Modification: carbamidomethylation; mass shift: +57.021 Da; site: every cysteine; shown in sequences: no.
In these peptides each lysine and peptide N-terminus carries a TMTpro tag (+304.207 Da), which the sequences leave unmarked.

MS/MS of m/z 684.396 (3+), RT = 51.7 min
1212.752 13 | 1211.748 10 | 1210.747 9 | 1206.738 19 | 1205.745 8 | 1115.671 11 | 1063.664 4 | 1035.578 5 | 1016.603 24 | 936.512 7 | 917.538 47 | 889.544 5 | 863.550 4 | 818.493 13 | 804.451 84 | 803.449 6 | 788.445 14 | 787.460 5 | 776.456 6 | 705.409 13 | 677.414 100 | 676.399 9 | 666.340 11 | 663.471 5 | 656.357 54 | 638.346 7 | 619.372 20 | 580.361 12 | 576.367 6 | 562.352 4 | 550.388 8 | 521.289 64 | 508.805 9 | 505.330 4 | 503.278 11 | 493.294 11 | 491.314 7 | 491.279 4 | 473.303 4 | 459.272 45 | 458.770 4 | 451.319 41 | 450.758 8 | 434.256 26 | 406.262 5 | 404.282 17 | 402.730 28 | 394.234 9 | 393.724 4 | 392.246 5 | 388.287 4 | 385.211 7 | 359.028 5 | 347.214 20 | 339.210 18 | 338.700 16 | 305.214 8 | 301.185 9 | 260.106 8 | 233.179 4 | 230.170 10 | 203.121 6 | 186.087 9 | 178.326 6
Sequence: VSQGQLVVMQPEK
Estimated confidence: 0.99
Modifications: only the fixed ones
Elemental formula: C78[13C]14H157N19[15N]4O26S
Calculated mass: 2050.1742 Da
Explained intensity: 49%
Bond coverage: 11 of 12
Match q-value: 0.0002
From protein: Protein disulfide-isomerase A4 (PDIA4, P13667)
Residues whose order the peaks leave open: M9-Q10
Annotated peaks:
1212.752 13 <none> | 1211.748 10 <none> | 1210.747 9 <none> | 1206.738 19 <none> | 1205.745 8 <none> | 1115.671 11 <b8> | 1063.664 4 <none> | 1035.578 5 <y6> | 1016.603 24 <b7> | 936.512 7 <y5> | 917.538 47 <b6> | 889.544 5 <a6> | 863.550 4 <none> | 818.493 13 <none> | 804.451 84 <b5> | 803.449 6 <none> | 788.445 14 <y4-17> | 787.460 5 <y4-18> | 776.456 6 <a5> | 705.409 13 <none> | 677.414 100 <y3> | 676.399 9 <b4> | 666.340 11 <none> | 663.471 5 <none> | 656.357 54 <none> | 638.346 7 <none> | 619.372 20 <b3> | 580.361 12 <y2> | 576.367 6 <none> | 562.352 4 <y2-18> | 550.388 8 <none> | 521.289 64 <none> | 508.805 9 <none> | 505.330 4 <none> | 503.278 11 <none> | 493.294 11 <none> | 491.314 7 <b2> | 491.279 4 <none> | 473.303 4 <b2-18> | 459.272 45 <none> | 458.770 4 <none> | 451.319 41 <y1> | 450.758 8 <none> | 434.256 26 <none> | 406.262 5 <none> | 404.282 17 <b1> | 402.730 28 <none> | 394.234 9 <y4-18^2+> | 393.724 4 <none> | 392.246 5 <none> | 388.287 4 <none> | 385.211 7 <none> | 359.028 5 <none> | 347.214 20 <none> | 339.210 18 <y3^2+> | 338.700 16 <none> | 305.214 8 <intact tag> | 301.185 9 <none> | 260.106 8 <int. MQ> | 233.179 4 <none> | 230.170 10 <none> | 203.121 6 <none> | 186.087 9 <int. QG> | 178.326 6 <none>

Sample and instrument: Sample from Homo sapiens. Experimental condition: strain: SK-N-BE(2)C; material: cells; medium: DMEM with 10% fetal bovine serum; mixed conditions: Regorafenib vs DMSO vehicle, DHODH shRNA knockdown vs LacZ control; fraction: fraction 7. Proteolysis: trypsin. Spectra were recorded on Orbitrap Fusion Lumos using HCD fragmentation.